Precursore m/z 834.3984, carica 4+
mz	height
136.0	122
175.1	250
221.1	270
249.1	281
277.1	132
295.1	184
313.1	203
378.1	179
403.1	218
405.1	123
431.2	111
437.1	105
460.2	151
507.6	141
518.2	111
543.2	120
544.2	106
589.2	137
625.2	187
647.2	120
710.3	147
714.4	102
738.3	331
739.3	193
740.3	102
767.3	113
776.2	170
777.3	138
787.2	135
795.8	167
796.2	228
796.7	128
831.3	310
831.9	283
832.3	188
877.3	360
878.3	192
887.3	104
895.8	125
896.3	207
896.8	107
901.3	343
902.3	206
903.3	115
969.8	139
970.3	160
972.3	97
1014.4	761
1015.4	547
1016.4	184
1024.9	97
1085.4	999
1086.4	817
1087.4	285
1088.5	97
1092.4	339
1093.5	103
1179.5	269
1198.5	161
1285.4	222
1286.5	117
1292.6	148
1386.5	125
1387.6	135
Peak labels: 175.1 is y1 +R, 403.1 is y3 +ID, 518.2 is y4 +D, 647.2 is y5 +E, 776.2 is y6 +E, 877.3 is y7 +T, 1014.4 is y8 +H, 1198.5 is y10 +LA, 1285.4 is y11 +S, 1386.5 is y12 +T, 767.3 is y13 2+ +F, 795.8 is y14 2+ +G, 831.3 is y15 2+ +A, 896.3 is y16 2+ +E, 969.8 is y17 2+ +F, 431.2 is b4, 625.2 is b6 +HG, 313.1 is b6 2+, 738.3 is b7 +I, 710.3 is a7, 507.6 is b9 2+ or y8 2+, 543.2 is b10 2+ or y9 2+, 901.3 is b8 or b17 2+, 1085.4 is y9 or b10, 136.0 is immonium Y, 739.3 is b7 13C, 878.3 is y7 13C, 1015.4 is y8 13C, 1286.5 is y11 13C, 1387.6 is y12 13C
Hits:
* GMLEHGIYLAPSQFEAGFTSLAHTEEDIDR: very high, 99%
Modifications: none; Theoretical neutral mass: 3333.5612 Da; Mass error: +1.0 ppm; Backbone bonds with an ion: 18 of 29; Stretches of unproven order: G1-E4, H5-G6, Y8-Q13, L21-A22, I28-D29

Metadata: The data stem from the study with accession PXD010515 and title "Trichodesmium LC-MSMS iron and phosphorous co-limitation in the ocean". Origin (species): Trichodesmium erythraeum IMS101. Experimental condition: strain: IMS101. For digestion, trypsin was used. Run on Orbitrap Fusion. MS2 resolution: low (0.5 m/z tolerance).